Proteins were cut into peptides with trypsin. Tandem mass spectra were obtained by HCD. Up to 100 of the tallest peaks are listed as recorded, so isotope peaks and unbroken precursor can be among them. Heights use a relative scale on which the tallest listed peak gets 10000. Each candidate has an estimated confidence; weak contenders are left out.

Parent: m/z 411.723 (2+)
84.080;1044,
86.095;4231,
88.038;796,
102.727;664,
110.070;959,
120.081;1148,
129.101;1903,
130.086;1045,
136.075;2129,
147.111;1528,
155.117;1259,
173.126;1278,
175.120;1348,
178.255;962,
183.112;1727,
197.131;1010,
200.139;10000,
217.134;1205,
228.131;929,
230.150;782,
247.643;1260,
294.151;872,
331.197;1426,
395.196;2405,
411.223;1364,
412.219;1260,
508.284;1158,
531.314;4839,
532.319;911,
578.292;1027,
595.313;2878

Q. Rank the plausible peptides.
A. NISITM(+15.99)K (very high)

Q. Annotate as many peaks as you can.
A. 84.08 is imm. K-NH3 | 86.10 is imm. L/I | 129.10 is y1-H2O | 130.09 is y1-NH3 | 147.11 is y1 | 200.14 is a2 | 228.13 is b2 | 230.15 is y2-CH4SO | 294.15 is y2 | 331.20 is y3-CH4SO | 395.20 is y3 | 508.28 is y4 | 531.31 is y5-CH4SO | 532.32 is y5-CH4SO M+1 | 578.29 is y5-NH3 | 595.31 is y5

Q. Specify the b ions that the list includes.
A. b2.

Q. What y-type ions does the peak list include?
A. y1, y2, y3, y4 and y5.

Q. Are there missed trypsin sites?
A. No.

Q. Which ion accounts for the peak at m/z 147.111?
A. At m/z 147.111: y1, corresponding to the last residue (K), charge 1+.